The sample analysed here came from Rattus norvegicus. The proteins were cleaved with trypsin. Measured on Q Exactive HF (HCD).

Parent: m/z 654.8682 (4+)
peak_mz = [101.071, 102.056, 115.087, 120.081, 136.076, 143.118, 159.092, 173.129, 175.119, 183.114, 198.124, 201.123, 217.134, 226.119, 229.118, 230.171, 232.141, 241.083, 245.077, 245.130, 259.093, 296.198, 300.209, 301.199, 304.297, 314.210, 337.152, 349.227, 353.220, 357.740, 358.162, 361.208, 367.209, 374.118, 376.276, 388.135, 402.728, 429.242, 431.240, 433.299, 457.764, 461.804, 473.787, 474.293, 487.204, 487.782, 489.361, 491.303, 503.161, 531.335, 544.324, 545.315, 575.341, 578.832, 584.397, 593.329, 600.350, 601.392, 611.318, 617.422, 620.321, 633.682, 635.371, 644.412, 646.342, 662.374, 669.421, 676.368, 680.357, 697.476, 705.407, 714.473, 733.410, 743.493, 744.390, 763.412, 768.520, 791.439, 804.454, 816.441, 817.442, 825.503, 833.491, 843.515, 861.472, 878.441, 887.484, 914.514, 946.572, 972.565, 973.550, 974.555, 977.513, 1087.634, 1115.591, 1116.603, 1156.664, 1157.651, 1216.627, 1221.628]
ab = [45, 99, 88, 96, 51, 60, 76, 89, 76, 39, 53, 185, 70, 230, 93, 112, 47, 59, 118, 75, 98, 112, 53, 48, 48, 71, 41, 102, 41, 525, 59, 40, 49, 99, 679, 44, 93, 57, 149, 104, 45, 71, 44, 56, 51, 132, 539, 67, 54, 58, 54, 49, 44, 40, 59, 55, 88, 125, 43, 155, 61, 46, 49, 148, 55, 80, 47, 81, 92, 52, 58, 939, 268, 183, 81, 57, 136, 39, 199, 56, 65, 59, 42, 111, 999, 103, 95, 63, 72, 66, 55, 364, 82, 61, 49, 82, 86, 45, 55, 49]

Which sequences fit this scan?
1. (tmt)-MITSAAGIISLLDEEEPQLK(tmt): 90%

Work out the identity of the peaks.
immonium Q = 101.071 | immonium E = 102.056 | int(IS-CO) = 173.129 | int(IS-H2O) = 183.114 | int(PQ-CO) = 198.124 | int(IS) = 201.123 | int(PQ) = 226.119 | int(LD) = 229.118 | cleaved tag = 230.171 | int(EE-H2O) = 241.083 | int(DE) = 245.077 | int(EE) = 259.093 | int(IIS-H2O) = 296.198 | int(IIS) = 314.210 | y4-NH3++ = 349.227 | y4++ = 357.740 | int(LDE) = 358.162 | b1 = 361.208 | int(DEE) = 374.118 | y1 = 376.276 | int(EEE) = 388.135 | b2 = 474.293 | int(LDEE) = 487.204 | y2 = 489.361 | int(DEEE) = 503.161 | b3 = 575.341 | y3 = 617.422 | b4 = 662.374 | y4 = 714.473 | b5 = 733.410 | b6 = 804.454 | y5-H2O = 825.503 | y5 = 843.515 | b7 = 861.472 | y6 = 972.565 | b8 = 974.555 | b9 = 1087.634 | b10-H2O = 1156.664 | y8 = 1216.627
Probably co-isolated: (tmt)-LTSLVPFVDAFQLER (3+), giving y1 = 175.119 | b3 = 531.335 | y6 = 763.412 | y7 = 878.441 | y8 = 977.513 | y10 = 1221.628